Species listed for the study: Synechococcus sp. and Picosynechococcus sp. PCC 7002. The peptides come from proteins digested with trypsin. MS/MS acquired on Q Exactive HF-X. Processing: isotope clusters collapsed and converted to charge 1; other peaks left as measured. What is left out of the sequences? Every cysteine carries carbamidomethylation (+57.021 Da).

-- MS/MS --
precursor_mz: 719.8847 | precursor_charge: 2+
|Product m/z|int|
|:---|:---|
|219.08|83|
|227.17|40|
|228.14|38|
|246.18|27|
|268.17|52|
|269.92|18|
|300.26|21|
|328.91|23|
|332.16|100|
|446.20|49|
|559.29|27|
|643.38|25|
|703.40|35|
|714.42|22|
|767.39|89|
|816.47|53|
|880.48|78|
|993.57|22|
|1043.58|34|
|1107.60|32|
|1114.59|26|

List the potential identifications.
M[Oxidation]ALNILSTSVM[Oxidation]VK 0.99

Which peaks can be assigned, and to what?
b2 at 219.08; int(IL) at 227.17; int(LN) at 228.14; y2 at 246.18; b3-CH4SO at 268.17; b3 at 332.16; b4 at 446.20; b5 at 559.29; y7-CH4SO at 703.40; y7 at 767.39; y8-CH4SO at 816.47; y8 at 880.48; y9 at 993.57; y10 at 1107.60

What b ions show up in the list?
b2, b3, b4 and b5.

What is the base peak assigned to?
Peak m/z 332.16 -> b3: the first 3 residues (MAL), charge 1+.

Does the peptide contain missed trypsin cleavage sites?
No missed cleavages.